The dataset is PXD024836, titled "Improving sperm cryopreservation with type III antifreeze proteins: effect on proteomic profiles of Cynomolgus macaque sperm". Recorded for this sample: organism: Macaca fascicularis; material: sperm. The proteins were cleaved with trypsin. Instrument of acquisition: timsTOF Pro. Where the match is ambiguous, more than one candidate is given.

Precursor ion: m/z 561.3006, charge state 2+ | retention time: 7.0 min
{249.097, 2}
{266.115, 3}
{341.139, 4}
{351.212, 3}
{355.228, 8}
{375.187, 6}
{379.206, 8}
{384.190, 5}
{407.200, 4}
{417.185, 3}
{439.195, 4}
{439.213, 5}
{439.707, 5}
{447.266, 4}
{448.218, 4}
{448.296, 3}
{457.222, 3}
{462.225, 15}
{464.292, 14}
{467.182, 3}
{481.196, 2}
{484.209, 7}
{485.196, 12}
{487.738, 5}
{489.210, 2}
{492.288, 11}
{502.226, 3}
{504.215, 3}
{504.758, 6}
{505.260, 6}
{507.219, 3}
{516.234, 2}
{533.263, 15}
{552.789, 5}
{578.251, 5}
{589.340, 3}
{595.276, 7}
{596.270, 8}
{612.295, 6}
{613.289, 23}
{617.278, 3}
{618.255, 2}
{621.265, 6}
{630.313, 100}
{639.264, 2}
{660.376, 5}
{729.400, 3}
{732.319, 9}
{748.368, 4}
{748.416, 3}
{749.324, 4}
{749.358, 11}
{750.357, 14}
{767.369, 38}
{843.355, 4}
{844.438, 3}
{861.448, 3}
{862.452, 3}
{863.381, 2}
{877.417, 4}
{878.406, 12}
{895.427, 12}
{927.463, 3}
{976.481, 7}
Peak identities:
ion	m/z
y(4)	462.225
y(5) +A	533.263
y(6) +P	630.313
y(7) +H	767.369
y(7) 2+	384.190
y(8) +Q	895.427
y(8) 2+	448.218
y(9) 2+ +L	504.758
b(3) +ILQ	355.228
b(4) +H	492.288
b(5) +P	589.340
b(6) +A	660.376
b(8) +SN	861.448
y(5)-NH3	516.234
y(6)-NH3	613.289
y(7)-H2O	749.358
y(7)-H2O 2+	375.187
y(8)-H2O	877.417
y(8)-NH3	878.406
y(8)-H2O 2+	439.213
y(8)-NH3 2+	439.707
b(7)-H2O	729.400
a(4)	464.292
precursor-NH3 2+	552.789
int(LQH)	379.206
int(PASNN)	484.209
y(9) 2+ 13C	505.260
Ranking: {"ILQHPASNNK": "99%"}
Modified residues: none; Calculated monoisotopic mass: 1120.5989 Da; Intensity explained: 67%; Bond coverage: 7 of 9; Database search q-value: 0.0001; Measured neutral mass: 1120.587 Da; Residues whose order the peaks leave open: S7-N8, N9-K10